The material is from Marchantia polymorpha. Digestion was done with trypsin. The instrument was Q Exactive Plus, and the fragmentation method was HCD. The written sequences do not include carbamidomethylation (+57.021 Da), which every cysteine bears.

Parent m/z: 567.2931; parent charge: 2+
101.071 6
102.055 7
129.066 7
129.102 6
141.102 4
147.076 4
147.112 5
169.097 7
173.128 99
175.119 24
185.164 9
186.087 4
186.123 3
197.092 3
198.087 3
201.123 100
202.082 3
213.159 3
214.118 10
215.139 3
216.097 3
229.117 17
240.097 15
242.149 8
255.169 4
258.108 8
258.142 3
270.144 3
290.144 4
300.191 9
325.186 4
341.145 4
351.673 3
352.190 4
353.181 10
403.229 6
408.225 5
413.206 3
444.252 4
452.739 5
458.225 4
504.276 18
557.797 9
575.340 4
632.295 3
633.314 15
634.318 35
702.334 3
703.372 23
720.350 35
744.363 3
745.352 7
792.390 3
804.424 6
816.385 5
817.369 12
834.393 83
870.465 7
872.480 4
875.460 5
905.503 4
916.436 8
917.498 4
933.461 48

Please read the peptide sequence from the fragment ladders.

Taking the precursor at m/z 567.2931 with its charge of 2+, we get a neutral mass of 1132.572 Da.

y series | from C-terminus | start H2O + H+ (19.018):
y1 175.119: +156.101 = R
y2 290.144: +115.025 = D
y3 403.229: +113.085 = L/I
y4 504.276: +101.047 = T
y5 633.314: +129.038 = E
y6 720.350: +87.036 = S
y7 834.393: +114.043 = N
y8 933.461: +99.068 = V
Spacing between the final y ion and MH+: 200.12 = a gap consistent with L/I + S, or T + V

b ladder, starting at 1.007 for a proton, read from the N-terminus:
b2 201.123: +200.116 = a gap consistent with L/I + S, or T + V
b3 300.191: +99.068 = V

Reading, N- to C-terminus: <200.116>VNSETLDR (unresolved stretches are given as masses). I and L are not distinguished.

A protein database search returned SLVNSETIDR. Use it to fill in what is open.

200.116: SL, 200.116 by calculation
Total: 1132.572 Da calculated, 1132.572 Da from the precursor.

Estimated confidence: secure, 99%
Fragment ions:
y1: 175.119
y2: 290.144
y3: 403.229
y4: 504.276
y5: 633.314
y6: 720.350
y7: 834.393
y8: 933.461
b2: 201.123
b3: 300.191
y6-H2O: 702.334
y6-H2O^2: 351.673
y7-H2O: 816.385
y7-NH3: 817.369
y8-NH3: 916.436
y8-H2O^2: 458.225
a2: 173.128
internal LV-CO: 185.164
internal VN-CO: 186.123
internal NS: 202.082
internal LV: 213.159
internal VN: 214.118
internal TI: 215.139
internal ID: 229.117
Imm-E: 102.055